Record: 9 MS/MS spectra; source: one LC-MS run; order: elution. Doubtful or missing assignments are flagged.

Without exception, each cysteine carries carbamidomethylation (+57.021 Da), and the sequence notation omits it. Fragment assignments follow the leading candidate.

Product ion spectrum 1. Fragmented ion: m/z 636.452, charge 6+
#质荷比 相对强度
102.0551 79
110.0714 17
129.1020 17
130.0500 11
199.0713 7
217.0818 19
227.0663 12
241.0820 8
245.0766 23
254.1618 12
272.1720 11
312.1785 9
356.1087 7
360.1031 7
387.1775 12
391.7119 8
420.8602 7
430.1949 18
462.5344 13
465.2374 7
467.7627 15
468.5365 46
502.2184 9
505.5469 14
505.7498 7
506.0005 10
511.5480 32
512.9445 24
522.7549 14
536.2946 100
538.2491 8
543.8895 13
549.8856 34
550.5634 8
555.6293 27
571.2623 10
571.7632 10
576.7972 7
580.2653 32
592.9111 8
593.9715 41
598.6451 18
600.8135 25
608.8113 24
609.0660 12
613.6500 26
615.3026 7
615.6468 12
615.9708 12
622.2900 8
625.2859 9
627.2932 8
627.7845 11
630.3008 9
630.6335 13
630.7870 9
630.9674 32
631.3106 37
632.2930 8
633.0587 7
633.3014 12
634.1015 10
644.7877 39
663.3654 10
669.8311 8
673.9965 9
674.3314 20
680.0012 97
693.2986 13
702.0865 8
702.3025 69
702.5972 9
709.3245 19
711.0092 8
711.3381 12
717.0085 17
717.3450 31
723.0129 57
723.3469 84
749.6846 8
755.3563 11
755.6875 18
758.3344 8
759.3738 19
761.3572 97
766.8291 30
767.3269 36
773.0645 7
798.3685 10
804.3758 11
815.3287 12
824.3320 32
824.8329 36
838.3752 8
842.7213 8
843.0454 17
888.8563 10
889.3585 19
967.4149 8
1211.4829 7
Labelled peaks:
  102.0551 imm E
  110.0714 imm H
  217.0818 internal ED-CO
  227.0663 internal ED-H2O
  245.0766 internal ED
  254.1618 b2
  272.1720 y2
  312.1785 y8+++
  360.1031 internal EDD
  387.1775 b10+++
  391.7119 b7-H2O++
  430.1949 b11+++
  465.2374 b8++
  467.7627 y8++
  468.5365 b12+++
  511.5480 b13+++
  512.9445 y13+++
  522.7549 b9++
  536.2946 y9++
  549.8856 b14+++
  555.6293 y14+++
  571.2623 b10-H2O++
  571.7632 b10-H2O++ isotope
  580.2653 b10++
  592.9111 b15+++
  593.9715 y15+++
  644.7877 b11++
  663.3654 b6
  680.0012 y17+++
  693.2986 b12-H2O++
  702.3025 b12++
  723.0129 y18+++
  723.3469 y18+++ isotope
  761.3572 y19+++
  766.8291 b13++
  767.3269 b13++ isotope
  804.3758 y20+++
  815.3287 b14-H2O++
  824.3320 b14++
  824.8329 b14++ isotope
  842.7213 y21+++
  888.8563 b15++
  889.3585 b15++ isotope
Best candidate: RPSHGKHEDDEDEDEEEDQPRPDHPPQRPSRP - 98%
Specificity: one end was not made by the enzyme
Order not fixed by the main ion series: R1-P2, S3-K6, H7-E8, P20-D23, P25-S30, R31-P32

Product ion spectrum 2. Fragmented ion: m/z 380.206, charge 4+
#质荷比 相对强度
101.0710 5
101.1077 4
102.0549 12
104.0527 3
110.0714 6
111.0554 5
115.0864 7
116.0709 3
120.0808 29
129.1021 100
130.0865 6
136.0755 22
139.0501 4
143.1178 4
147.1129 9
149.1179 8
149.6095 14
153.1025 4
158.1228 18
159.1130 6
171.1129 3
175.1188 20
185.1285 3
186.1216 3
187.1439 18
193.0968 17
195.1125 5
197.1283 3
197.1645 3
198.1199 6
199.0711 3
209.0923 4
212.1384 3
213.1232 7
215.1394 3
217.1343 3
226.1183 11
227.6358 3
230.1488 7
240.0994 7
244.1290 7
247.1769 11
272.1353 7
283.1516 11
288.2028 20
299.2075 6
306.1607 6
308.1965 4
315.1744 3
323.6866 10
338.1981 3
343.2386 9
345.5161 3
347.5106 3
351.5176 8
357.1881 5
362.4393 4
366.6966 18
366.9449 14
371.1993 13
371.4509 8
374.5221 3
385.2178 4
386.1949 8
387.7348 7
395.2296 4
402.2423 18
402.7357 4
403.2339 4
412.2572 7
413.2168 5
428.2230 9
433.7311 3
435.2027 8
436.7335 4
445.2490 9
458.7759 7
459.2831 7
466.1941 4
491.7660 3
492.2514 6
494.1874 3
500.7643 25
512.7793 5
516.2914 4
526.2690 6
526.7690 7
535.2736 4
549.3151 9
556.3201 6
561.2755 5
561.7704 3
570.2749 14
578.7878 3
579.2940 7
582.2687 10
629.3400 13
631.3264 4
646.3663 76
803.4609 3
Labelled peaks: no assignments
Best candidate: unknown

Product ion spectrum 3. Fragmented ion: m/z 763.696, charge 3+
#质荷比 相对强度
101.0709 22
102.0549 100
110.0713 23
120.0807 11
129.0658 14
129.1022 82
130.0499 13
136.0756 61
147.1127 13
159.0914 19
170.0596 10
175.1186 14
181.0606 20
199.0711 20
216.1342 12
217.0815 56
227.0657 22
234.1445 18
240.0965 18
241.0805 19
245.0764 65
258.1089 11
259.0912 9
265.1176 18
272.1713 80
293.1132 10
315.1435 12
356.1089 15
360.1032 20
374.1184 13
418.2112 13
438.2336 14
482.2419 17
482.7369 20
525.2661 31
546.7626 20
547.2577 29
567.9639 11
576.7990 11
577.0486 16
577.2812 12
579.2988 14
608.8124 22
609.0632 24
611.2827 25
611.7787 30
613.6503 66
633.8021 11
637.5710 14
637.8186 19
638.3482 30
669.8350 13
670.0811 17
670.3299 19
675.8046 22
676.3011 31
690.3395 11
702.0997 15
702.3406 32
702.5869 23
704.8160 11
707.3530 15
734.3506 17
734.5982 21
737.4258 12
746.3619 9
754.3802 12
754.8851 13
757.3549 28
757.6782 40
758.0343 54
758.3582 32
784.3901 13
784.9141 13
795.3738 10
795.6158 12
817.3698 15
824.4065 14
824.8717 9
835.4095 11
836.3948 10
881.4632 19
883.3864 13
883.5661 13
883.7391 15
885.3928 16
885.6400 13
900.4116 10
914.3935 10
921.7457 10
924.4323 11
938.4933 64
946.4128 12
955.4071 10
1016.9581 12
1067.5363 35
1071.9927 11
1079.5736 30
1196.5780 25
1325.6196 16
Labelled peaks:
  101.0709 imm Q
  102.0549 imm E
  110.0713 imm H
  120.0807 b2-H2O++
  129.1022 y1-H2O
  147.1127 y1
  216.1342 y2-H2O
  234.1445 y2
  418.2112 b7++
  438.2336 y4
  482.7369 b8++
  525.2661 y5
  547.2577 b9++
  579.2988 b5
  611.7787 b10++
  638.3482 y6
  676.3011 b11++
  690.3395 b6-NH3
  704.8160 b12++
  707.3530 b6
  737.4258 y7
  757.6782 p-H2O+++
  758.0343 p-NH3+++
  817.3698 b15-H2O++
  835.4095 b7
  881.4632 y9
  924.4323 y17++
  938.4933 y10
  946.4128 b18-NH3++
  1016.9581 y19++
  1067.5363 y11
  1071.9927 b20++
  1196.5780 y12
  1325.6196 y13
Best candidate: KQGQHQQQ(deam)EEEGGSVLSGFSK - 70% or KQGQHQQ(deam)QEEEGGSVLSGFSK - 20% or KQGQHQQQEEEGGSVLSGFSK selected as M+1 - 5%

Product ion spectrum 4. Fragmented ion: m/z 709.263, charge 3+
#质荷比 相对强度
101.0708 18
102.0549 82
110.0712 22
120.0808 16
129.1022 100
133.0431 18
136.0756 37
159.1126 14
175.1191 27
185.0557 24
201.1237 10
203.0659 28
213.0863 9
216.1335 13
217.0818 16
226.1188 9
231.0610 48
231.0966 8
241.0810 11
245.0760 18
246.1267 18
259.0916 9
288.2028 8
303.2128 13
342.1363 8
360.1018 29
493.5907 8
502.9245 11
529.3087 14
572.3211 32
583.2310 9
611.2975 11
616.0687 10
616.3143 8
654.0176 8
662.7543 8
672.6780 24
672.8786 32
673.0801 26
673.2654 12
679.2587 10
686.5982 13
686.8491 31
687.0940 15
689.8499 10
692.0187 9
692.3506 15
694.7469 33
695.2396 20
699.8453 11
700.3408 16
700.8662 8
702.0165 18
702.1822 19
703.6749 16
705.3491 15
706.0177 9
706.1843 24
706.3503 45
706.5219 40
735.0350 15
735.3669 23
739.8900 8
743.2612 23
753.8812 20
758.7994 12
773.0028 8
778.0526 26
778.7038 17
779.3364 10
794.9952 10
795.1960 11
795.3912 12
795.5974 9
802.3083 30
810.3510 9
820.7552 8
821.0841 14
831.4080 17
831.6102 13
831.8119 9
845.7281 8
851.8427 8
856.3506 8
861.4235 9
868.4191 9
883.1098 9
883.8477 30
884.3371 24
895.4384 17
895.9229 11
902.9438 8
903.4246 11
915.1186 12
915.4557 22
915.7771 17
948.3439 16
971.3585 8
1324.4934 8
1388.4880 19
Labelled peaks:
  102.0549 imm E
  133.0431 imm C(cam)
  136.0756 imm Y
  175.1191 y1
  203.0659 a2
  231.0610 b2
  360.1018 b3
  583.2310 y4
  694.7469 y10++
  743.2612 y5
  758.7994 y11++
  802.3083 y12++
  851.8427 y13-CH4SO++
  856.3506 y6
  883.8477 y13++
  971.3585 y7
  1324.4934 y10-CH4SO
  1388.4880 y10
Best candidate: DDEYSKPCCDLCM(ox)CTR - 99%
Specificity: one end was not made by the enzyme
Order not fixed by the main ion series: P7-C9, M13-T15

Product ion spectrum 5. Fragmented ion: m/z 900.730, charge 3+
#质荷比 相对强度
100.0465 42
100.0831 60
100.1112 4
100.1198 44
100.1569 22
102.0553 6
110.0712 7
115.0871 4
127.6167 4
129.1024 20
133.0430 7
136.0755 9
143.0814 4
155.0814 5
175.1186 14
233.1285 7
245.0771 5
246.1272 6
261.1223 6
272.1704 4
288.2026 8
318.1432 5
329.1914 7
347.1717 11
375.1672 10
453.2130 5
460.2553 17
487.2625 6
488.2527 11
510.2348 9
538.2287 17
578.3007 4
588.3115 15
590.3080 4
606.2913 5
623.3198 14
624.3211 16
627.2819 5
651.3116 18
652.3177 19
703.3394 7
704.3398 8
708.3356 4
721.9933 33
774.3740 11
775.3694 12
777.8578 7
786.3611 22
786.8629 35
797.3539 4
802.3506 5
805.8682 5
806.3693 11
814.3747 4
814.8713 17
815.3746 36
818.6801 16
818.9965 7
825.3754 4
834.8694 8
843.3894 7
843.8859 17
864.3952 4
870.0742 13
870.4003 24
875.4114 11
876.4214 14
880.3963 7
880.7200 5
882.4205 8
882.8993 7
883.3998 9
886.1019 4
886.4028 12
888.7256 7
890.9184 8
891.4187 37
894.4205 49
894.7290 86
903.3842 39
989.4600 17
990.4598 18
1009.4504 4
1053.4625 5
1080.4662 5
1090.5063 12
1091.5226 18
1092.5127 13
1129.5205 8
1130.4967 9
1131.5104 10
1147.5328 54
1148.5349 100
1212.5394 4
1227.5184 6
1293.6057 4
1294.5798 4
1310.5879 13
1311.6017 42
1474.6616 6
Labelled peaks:
  110.0712 imm H
  133.0430 a1
  175.1186 y1
  246.1272 a2
  802.3506 b12++
  894.4205 y8
  894.7290 p-NH3+++
  903.3842 b14++
  1009.4504 y9
  1053.4625 b17-NH3++
Best candidate: CLFDRQCAHVCRSDGFIGGQCR selected as M+1 - 40% or other - 60%

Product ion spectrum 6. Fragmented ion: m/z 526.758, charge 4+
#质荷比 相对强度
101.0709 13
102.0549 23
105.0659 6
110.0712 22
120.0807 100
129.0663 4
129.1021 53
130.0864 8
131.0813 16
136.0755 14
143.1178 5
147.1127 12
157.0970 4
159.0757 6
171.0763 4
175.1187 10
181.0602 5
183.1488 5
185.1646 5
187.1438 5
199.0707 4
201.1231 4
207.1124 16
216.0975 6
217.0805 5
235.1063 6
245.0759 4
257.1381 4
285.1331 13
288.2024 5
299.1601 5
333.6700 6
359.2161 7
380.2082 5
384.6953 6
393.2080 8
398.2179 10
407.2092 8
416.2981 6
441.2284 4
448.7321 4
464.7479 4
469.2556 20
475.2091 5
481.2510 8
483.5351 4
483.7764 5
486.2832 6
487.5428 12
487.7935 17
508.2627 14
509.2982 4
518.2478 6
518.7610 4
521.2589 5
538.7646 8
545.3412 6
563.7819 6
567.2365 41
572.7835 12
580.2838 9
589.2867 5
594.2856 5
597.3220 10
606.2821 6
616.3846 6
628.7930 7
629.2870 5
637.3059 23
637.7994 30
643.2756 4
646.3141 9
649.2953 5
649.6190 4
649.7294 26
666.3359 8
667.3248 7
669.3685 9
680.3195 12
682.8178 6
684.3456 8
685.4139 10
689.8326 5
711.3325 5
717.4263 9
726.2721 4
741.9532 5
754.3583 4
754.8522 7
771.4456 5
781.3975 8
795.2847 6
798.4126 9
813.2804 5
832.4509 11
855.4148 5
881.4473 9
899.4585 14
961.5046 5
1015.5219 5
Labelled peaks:
  101.0709 imm Q
  102.0549 imm E
  110.0712 imm H
  120.0807 imm F
  175.1187 y1
  257.1381 a2
  285.1331 b2
  288.2024 y2
  299.1601 b5++
  333.6700 b6-H2O++
  359.2161 y6++
  380.2082 b3-H2O
  398.2179 b3
  407.2092 b7-H2O++
  416.2981 y3
  469.2556 b4
  481.2510 y8++
  545.3412 y4
  580.2838 y10++
  597.3220 b5
  606.2821 b16+++
  616.3846 y5
  628.7930 y11-NH3++
  637.3059 y11++
  666.3359 b6-H2O
  667.3248 b6-NH3
  684.3456 b6
  717.4263 y6
  754.3583 y13++
  832.4509 y7
  961.5046 y8
Best candidate: HFLAQSFNTN(-nh3)EDTAEKLR - 65% or HFLAQSFN(-nh3)TNEDTAEKLR - 5% or other - 30%

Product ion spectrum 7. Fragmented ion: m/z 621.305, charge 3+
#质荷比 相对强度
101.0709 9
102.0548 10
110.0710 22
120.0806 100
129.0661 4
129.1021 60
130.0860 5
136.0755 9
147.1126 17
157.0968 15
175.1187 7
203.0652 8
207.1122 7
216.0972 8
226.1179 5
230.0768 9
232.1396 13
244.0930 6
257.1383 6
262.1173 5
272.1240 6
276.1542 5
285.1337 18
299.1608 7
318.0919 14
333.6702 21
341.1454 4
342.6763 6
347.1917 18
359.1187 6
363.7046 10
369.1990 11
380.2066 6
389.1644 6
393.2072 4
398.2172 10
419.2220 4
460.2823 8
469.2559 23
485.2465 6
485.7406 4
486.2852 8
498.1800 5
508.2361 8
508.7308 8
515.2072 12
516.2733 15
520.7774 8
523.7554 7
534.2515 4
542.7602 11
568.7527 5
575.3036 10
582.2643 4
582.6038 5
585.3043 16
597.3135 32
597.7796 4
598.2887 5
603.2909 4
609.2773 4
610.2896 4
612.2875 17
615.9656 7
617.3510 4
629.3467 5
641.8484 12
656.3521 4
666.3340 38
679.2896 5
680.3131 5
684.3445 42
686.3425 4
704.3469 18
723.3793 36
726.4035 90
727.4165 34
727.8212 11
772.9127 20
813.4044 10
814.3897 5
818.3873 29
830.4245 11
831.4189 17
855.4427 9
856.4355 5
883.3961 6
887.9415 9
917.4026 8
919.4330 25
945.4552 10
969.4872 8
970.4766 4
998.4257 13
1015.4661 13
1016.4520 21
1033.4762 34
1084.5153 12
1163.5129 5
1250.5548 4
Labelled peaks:
  102.0548 imm E
  110.0710 imm H
  120.0806 imm F
  129.1021 y1-H2O
  130.0860 y1-NH3
  136.0755 imm Y
  147.1126 y1
  203.0652 b2
  318.0919 b3
  585.3043 y10++
  641.8484 y11++
  723.3793 y12++
  772.9127 y13++
  830.4245 y14++
  887.9415 y15++
Best candidate: SN(deam)DVYLPRDEAFGHLK - 90%
Order not fixed by the main ion series: P7-L15

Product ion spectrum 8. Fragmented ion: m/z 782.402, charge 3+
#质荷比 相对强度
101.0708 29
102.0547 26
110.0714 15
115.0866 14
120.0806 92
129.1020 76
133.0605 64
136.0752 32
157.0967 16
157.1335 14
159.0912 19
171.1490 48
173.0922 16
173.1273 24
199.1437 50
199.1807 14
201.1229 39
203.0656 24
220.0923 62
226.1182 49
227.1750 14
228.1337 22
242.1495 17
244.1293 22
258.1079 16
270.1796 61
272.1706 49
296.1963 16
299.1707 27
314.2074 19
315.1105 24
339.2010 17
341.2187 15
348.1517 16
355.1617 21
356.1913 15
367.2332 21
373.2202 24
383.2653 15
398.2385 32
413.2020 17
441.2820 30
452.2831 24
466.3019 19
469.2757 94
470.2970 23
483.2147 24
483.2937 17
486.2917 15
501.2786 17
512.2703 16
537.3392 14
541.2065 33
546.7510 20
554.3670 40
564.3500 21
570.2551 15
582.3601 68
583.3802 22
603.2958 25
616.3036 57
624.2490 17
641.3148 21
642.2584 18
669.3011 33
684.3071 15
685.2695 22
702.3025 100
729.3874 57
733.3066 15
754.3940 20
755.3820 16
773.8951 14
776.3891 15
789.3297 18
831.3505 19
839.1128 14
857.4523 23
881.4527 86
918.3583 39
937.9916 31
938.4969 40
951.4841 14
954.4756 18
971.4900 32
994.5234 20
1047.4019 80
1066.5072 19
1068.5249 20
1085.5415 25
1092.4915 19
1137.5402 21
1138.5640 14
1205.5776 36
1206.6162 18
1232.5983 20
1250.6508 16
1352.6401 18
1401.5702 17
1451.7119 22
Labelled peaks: no assignments
Best candidate: not identified

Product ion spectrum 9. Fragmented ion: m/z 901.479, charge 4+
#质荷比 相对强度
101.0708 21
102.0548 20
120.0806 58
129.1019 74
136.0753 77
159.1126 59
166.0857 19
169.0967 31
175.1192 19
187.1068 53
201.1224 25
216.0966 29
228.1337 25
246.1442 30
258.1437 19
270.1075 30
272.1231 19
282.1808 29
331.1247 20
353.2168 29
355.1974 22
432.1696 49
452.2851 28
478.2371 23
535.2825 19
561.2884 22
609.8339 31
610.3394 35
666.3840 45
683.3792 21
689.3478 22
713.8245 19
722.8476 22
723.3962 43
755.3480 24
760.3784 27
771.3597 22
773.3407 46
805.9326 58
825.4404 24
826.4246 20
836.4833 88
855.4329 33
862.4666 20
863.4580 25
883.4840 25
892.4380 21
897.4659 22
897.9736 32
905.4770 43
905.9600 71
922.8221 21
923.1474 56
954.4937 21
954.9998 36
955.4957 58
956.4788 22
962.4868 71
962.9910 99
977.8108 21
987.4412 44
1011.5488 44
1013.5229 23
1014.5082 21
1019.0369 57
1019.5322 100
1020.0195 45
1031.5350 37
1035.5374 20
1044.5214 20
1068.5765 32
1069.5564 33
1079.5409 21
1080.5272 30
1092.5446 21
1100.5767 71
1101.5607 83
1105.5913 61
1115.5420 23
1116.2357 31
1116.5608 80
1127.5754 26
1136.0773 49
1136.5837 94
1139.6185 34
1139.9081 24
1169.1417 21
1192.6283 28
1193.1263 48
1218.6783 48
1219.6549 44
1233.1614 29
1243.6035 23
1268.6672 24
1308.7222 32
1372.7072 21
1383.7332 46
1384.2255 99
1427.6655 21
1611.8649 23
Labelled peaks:
  101.0708 imm Q
  102.0548 imm E
  129.1019 y1-H2O
  136.0753 imm Y
  169.0967 b2
  187.1068 y2-NH3
  228.1337 internal AVG
  258.1437 y3-NH3
  270.1075 internal PDG
  272.1231 internal VGD
  282.1808 b3
  353.2168 b4
  452.2851 b5
  683.3792 y7
  723.3962 b8
  836.4833 b9
  883.4840 y9
  905.4770 y17++
  923.1474 y26+++
  962.9910 y18++
  1019.5322 y19++
  1092.5446 y20-NH3++
  1105.5913 b12
  1127.5754 y21-H2O++
  1136.5837 y21++
  1193.1263 y22++
  1218.6783 b13
  1308.7222 y13
  1384.2255 y26++
Best candidate: APIAVGDVIPDGILAYLDEEN(deam)KPQTVSIHSLAAGK - 60% or APIAVGDVIPDGILAYLDEENKPQTVSIHSLAAGK selected as M+1 - 25% or other - 15%

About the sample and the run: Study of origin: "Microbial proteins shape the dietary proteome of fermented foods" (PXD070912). Metaproteomic survey of 17 fermented foods, each analysed in triplicate, to measure how much microbial protein contributes to the food proteome. This subset holds three tempeh runs. The sample: material: tempeh; extract: SDS lysate, S-Trap tryptic peptides. Digestion was done with trypsin. Which instrument and fragmentation? Orbitrap Exploris 480 and HCD.